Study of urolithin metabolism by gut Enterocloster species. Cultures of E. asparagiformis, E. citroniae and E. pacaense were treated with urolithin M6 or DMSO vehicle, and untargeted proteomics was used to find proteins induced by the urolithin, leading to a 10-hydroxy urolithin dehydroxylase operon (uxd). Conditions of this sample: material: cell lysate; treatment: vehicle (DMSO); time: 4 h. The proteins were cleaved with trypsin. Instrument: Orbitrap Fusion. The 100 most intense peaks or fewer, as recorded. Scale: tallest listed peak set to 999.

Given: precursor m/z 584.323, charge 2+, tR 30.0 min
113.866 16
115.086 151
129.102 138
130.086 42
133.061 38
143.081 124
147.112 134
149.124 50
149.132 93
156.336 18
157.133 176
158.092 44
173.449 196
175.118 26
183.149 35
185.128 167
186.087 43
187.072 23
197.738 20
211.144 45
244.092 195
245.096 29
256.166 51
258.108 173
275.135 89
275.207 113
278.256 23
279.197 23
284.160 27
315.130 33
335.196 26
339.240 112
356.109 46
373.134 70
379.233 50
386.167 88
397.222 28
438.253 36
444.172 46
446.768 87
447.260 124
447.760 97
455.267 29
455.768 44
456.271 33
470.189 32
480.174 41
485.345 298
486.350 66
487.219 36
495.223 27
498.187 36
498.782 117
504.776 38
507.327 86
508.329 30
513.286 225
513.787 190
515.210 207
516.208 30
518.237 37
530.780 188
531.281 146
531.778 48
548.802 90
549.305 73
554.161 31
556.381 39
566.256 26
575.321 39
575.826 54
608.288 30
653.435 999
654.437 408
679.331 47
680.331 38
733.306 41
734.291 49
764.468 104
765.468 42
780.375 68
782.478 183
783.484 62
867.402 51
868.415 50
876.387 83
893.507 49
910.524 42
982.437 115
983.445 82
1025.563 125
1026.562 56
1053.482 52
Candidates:
- AADQEPAPIKK | 0.99
Modified residues: none
Molecular formula: C51H86N14O17
Calculated monoisotopic mass: 1166.6295 Da
Intensity explained: 67%
Bond coverage: 9 of 10
Observed mass: 1166.631 Da
Peaks accounted for: 653.435: y(6) | 654.437: y(6) M+1 | 485.345: y(4) | 513.286: y(9)++ | 515.210: b(5) | 244.092: int DQ | 513.787: y(9)++ M+1 | 782.478: y(7) | 258.108: b(3) | 115.086: a(2) | 129.102: y(1)-H2O | 147.112: y(1) | 1025.563: y(9) | 143.081: b(2) | 447.260: y(8)-NH3++ | 275.207: y(2) | 339.240: int PIK | 764.468: y(7)-H2O | 447.760: y(8)-NH3++ M+1 | 548.802: y(10)++ | 386.167: b(4) | 446.768: y(8)-H2O++ | 507.327: int PAPIK | 549.305: y(10)++ M+1 | 373.134: int DQE | 486.350: y(4) M+1 | 783.484: y(7) M+1 | 1026.562: y(9) M+1 | 575.826: precursor-H2O++ M+1 | 379.233: int PAPI | 893.507: y(8)-NH3 | 444.172: int ADQE | 211.144: int PI | 455.768: y(8)++ | 130.086: y(1)-NH3 | 765.468: y(7)-H2O M+1 | 910.524: y(8) | 556.381: y(5) | 575.321: precursor-H2O++ | 504.776: y(9)-NH3++ | 498.187: b(5)-NH3 | 183.149: int PI-CO | 315.130: int ADQ | 456.271: y(8)++ M+1 | 470.189: int DQEP | 508.329: int PAPIK M+1 | 245.096: int DQ M+1 | 187.072: int AD